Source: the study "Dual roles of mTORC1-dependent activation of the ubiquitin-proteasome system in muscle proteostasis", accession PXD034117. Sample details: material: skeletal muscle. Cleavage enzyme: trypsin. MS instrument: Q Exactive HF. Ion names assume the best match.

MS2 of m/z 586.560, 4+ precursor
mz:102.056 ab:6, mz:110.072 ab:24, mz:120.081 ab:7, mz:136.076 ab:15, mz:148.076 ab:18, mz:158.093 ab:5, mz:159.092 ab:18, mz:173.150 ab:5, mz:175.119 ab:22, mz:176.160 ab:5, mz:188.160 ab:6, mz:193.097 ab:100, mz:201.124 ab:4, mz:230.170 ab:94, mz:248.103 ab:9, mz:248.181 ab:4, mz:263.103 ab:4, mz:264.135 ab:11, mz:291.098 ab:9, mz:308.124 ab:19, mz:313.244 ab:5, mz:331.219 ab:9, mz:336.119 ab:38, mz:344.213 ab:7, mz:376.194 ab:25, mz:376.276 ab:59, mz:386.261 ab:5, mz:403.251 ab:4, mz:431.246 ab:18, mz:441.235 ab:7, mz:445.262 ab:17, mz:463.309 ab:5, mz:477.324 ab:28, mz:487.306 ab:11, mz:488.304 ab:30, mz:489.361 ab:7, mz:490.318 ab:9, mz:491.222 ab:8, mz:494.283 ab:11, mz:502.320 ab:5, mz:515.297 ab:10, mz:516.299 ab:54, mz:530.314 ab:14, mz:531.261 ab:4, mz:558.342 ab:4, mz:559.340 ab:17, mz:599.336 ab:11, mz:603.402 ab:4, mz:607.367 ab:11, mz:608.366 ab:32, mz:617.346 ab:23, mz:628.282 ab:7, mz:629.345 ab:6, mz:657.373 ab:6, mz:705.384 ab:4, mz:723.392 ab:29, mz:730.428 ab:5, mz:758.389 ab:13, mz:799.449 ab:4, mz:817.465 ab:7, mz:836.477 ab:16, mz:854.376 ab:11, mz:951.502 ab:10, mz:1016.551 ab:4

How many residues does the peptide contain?
Residue count: 17.

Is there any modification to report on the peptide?
Yes, report a TMT 6/10/11-plex tag on the N-terminus and a TMT 6/10/11-plex tag on K9.

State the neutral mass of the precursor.
Evaluating 4 × (m/z − 1.00728) gives 2342.211 Da.

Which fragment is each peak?
175.119: y1 +R; 376.194: y4 +GGS; 491.222: y5 +D; 628.282: y6 +H; 854.376: y8 +PE; 344.213: b1 +[+229.1629]-N; 431.246: b2 +S; 530.314: b3 +V; 617.346: b4 +S; 730.428: b5 +L; 817.465: b6 +S; 158.093: y1-NH3; 599.336: b4-H2O; 799.449: b6-H2O; 403.251: a2; 502.320: a3; 102.056: imm. E; 110.072: imm. H; 159.092: imm. W; 230.170: intact tag

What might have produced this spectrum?
[+229.1629]-NSVSLSWEK[+229.1629]PEHDGGSR (confidence 0.99)

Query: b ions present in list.
b1, b2, b3, b4, b5 and b6.